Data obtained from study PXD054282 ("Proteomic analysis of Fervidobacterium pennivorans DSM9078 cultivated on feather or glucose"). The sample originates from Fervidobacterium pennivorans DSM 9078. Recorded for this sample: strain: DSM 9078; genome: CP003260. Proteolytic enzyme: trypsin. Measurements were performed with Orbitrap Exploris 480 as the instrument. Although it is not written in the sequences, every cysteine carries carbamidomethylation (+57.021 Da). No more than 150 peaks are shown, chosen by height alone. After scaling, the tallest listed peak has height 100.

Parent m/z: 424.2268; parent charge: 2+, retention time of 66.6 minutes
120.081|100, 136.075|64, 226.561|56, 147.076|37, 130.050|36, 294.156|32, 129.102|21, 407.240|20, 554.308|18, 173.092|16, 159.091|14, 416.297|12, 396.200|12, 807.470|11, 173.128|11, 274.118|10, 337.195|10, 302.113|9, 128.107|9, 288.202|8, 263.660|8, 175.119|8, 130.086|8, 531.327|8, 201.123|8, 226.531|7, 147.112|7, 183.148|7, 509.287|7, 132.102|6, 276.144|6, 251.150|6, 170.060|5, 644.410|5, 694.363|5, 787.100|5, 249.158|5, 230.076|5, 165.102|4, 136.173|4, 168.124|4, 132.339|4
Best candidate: GVHIFFQ 90%
Elemental formula: C42H58N10O9
Monoisotopic mass: 846.4388 Da
Cleavages seen: 4 of 6
Source protein: 3-oxoacid CoA-transferase, B subunit (Ferpe_0537, H9UAY2)
Position in protein: 40-46
Protein's organism: Fervidobacterium pennivorans
Specificity: one end was not made by the enzyme
Explained peaks:
| m/z | ion |
|---|---|
| 120.081 | imm F |
| 129.102 | a2 |
| 130.050 | y1-NH3 |
| 147.076 | y1 |
| 251.150 | int. HI |
| 276.144 | b3-H2O |
| 294.156 | b3 |
| 407.240 | b4 |
| 554.308 | b5 |